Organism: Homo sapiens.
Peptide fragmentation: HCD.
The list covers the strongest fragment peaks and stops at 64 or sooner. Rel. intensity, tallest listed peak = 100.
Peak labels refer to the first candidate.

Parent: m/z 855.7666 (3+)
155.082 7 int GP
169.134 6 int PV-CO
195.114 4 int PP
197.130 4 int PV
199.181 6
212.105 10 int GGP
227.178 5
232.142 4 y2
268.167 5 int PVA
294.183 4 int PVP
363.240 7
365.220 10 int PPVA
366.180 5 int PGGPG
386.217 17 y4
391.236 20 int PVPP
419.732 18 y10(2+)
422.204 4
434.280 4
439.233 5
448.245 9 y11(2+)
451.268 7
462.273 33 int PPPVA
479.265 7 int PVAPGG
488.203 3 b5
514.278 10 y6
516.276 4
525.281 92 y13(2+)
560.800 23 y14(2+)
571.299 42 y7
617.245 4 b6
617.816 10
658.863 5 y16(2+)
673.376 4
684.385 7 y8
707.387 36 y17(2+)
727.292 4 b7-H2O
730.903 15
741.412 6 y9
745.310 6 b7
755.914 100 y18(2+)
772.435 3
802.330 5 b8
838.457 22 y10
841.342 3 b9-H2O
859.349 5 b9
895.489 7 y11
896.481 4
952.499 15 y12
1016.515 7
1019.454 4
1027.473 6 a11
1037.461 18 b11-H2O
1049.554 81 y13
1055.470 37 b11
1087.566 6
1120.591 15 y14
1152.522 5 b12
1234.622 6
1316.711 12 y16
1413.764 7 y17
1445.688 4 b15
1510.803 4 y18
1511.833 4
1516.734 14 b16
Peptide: GETAEEQGGPVPPPVAPGGPGLGGAPGGR, 0.99
PTMs: none; Chemical formula: C110H173N33O38; Share of listed intensity explained: 88%; Bonds covered: 19 of 28; Measured neutral mass: 2564.278 Da